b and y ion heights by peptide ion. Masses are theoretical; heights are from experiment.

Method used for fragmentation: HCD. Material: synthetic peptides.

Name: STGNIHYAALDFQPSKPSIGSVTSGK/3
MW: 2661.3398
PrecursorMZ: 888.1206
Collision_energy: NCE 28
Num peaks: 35
147.113 6 y1
189.087 6 b2
204.134 12 y2
291.166 18 y3
360.151 12 b4
392.214 18 y4
473.235 9 b5
491.282 3 y5
530.803 6 y11²⁺
572.275 12 b11²⁺
578.314 3 y6
610.294 21 b6
622.846 44 y13²⁺
635.336 12 y7
645.809 6 b12²⁺
709.839 3 b13²⁺
748.420 6 y8
760.409 15 y15²⁺
773.358 18 b7
817.923 6 y16²⁺
835.452 9 y9
844.395 15 b8
909.983 6 y18²⁺
915.432 21 b9
932.505 100 y10
945.502 18 y19²⁺
1027.034 26 y20²⁺
1028.516 15 b10
1060.600 9 y11
1095.563 26 y21²⁺
1143.543 38 b11
1147.632 9 y12
1244.684 62 y13
1290.611 18 b12
1418.670 38 b13

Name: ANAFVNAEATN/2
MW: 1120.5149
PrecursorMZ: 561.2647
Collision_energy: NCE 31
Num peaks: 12
133.061 100 y1
186.087 34 b2
234.108 37 y2
257.124 30 b3
305.146 8 y3
404.193 13 b4
503.261 8 b5
505.225 6 y5
617.304 4 b6
619.268 6 y6
688.341 8 b7
817.384 6 b8

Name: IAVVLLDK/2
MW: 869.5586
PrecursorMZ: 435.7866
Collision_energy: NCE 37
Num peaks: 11
147.113 36 y1
185.128 77 b2
262.140 100 y2
284.197 15 b3
375.224 83 y3
383.265 32 b4
488.308 72 y4
496.349 5 b5
587.376 42 y5
686.445 31 y6
757.482 29 y7

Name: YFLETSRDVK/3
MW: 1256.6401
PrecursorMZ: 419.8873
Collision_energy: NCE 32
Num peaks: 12
147.113 54 y1
246.181 78 y2
311.139 12 b2
353.198 7 y6²⁺
361.208 3 y3
417.719 14 y7²⁺
474.261 31 y8²⁺
547.796 11 y9²⁺
604.341 19 y5
705.389 88 y6
834.432 100 y7
947.516 15 y8

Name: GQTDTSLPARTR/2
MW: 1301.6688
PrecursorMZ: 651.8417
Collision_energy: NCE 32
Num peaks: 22
175.119 11 y1
186.087 20 b2
276.167 5 y2
287.135 5 b3
357.224 4 y6²⁺
400.741 4 y7²⁺
402.162 2 b4
451.264 100 y8²⁺
503.210 2 b5
508.778 5 y9²⁺
559.302 11 y10²⁺
590.242 3 b6
600.358 22 y5
623.331 4 y11²⁺
703.326 2 b7
713.442 4 y6
800.474 5 y7
901.521 4 y8
1016.548 4 y9
1027.517 3 b10
1117.596 5 y10
1128.564 4 b11

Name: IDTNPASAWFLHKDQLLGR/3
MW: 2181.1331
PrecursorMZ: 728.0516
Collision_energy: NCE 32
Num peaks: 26
175.119 3 y1
229.118 28 b2
232.140 5 y2
330.166 8 b3
345.224 3 y3
415.248 2 y7²⁺
444.209 5 b4
458.309 2 y4
483.778 6 y8²⁺
540.320 3 y9²⁺
586.367 13 y5
613.854 5 y10²⁺
701.394 12 y6
706.893 10 y11²⁺
742.412 8 y12²⁺
785.928 22 y13²⁺
821.447 13 y14²⁺
829.489 13 y7
869.973 100 y15²⁺
926.995 10 y16²⁺
966.548 17 y8
977.518 13 y17²⁺
1035.032 13 y18²⁺
1079.632 10 y9
1226.700 7 y10
1412.780 3 y11

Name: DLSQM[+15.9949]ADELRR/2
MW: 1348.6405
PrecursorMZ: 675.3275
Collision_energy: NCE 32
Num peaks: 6
175.119 67 y1
229.118 33 b2
444.304 11 y3
561.272 22 y9²⁺
573.347 78 y4
617.814 100 y10²⁺

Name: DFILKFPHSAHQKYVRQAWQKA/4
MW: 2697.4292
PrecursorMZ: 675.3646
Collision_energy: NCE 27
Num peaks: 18
218.150 17 y2
263.103 58 b2
376.187 42 b3
567.638 8 y14³⁺
613.324 17 y15³⁺
645.675 25 y16³⁺
647.341 17 b11²⁺
694.698 42 y17³⁺
737.396 50 y18³⁺
771.918 8 y12²⁺
775.091 75 y19³⁺
775.417 100 b13²⁺
785.083 17 b19³⁺
807.437 17 y13²⁺
812.785 50 y20³⁺
827.769 50 b20³⁺
850.953 25 y14²⁺
968.008 17 y16²⁺

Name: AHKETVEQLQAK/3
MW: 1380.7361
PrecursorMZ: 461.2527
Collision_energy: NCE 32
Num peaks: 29
147.113 28 y1
209.103 69 b2
218.150 55 y2
230.150 4 y4²⁺
294.179 2 y5²⁺
333.682 11 b6²⁺
337.198 12 b3
346.208 39 y3
358.701 2 y6²⁺
398.203 10 b7²⁺
408.235 1 y7²⁺
459.293 86 y4
462.233 13 b8²⁺
466.241 25 b4
518.775 9 b9²⁺
523.280 3 y9²⁺
567.289 28 b5
582.804 3 b10²⁺
587.351 78 y5
618.323 1 b11²⁺
655.857 9 y11²⁺
666.357 16 b6
716.394 100 y6
795.400 9 b7
815.462 8 y7
916.510 6 y8
923.458 5 b8
1036.542 2 b9
1045.552 5 y9

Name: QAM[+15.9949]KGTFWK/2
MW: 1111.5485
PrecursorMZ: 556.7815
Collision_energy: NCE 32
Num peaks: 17
147.113 100 y1
200.103 12 b2
238.120 2 b4²⁺
333.192 48 y2
347.138 4 b3
383.716 4 y6²⁺
457.234 13 y7²⁺
480.261 11 y3
483.729 5 b8²⁺
492.752 9 y8²⁺
581.308 6 y4
638.330 44 y5
766.425 19 y6
780.371 6 b7
913.460 10 y7
966.450 6 b8
984.497 5 y8

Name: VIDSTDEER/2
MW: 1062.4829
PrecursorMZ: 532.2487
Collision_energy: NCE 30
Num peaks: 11
175.119 2 y1
213.160 19 b2
304.162 3 y2
328.187 5 b3
433.204 4 y3
482.715 2 y8²⁺
548.231 4 y4
649.279 5 y5
736.311 20 y6
851.338 100 y7
964.422 9 y8

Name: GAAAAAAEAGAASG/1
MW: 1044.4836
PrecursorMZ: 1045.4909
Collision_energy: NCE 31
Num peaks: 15
200.103 13 b3
234.108 3 y3
271.140 40 b4
342.177 69 b5
413.214 100 b6
433.204 9 y6
484.251 69 b7
562.247 4 y7
613.294 80 b8
633.284 5 y8
684.331 39 b9
741.353 55 b10
812.390 32 b11
883.427 8 b12
970.459 4 b13